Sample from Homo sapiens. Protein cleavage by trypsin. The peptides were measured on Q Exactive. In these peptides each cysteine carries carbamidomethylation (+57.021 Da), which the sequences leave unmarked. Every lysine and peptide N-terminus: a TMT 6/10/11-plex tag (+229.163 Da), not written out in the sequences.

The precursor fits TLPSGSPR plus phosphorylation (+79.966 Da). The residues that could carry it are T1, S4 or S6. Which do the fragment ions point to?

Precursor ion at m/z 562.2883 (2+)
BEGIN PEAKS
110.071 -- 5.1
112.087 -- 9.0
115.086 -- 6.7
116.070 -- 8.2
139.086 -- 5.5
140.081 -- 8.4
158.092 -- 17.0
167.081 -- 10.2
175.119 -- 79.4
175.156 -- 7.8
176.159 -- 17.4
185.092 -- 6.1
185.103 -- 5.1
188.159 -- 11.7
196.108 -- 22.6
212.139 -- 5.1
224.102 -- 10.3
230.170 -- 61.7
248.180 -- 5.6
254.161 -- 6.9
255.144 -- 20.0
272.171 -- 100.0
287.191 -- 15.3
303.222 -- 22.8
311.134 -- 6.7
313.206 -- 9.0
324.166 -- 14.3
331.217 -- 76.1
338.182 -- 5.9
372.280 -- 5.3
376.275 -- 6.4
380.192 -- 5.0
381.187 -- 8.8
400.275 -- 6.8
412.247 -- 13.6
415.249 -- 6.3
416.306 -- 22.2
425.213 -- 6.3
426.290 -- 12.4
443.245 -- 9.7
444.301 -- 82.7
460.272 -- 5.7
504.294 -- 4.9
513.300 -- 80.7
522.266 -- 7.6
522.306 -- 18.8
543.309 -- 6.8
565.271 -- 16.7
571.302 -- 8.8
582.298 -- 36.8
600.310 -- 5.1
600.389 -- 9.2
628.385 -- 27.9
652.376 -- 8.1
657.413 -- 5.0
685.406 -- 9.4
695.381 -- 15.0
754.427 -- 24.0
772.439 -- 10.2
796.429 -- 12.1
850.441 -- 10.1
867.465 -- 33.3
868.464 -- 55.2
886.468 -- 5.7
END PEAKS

The assignment to S6 agrees with b4 at 628.385 and b5 at 685.406, while the assignment to S4 does not. S6 fits b1 at 331.217, b2 at 444.301 and b4 at 628.385; the alternative, T1, fails to. Localized to S6: TLPSGS[Phospho]PR.

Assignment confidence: near certain
Fragment annotation: 175.119 y1; 272.171 y2; 331.217 b1; 444.301 b2; 628.385 b4; 685.406 b5; 158.092 y1-NH3; 254.161 y2-H2O; 255.144 y2-NH3; 582.298 y6-H3PO4; 695.381 y7-H3PO4; 426.290 b2-H2O; 754.427 b6-H3PO4; 303.222 a1; 416.306 a2; 600.389 a4; 657.413 a5; 513.300 parent-H3PO4 2+; 167.081 internal-PS-H2O; 185.092 internal-PS; 112.087 immonium R-NH3; 230.170 whole tag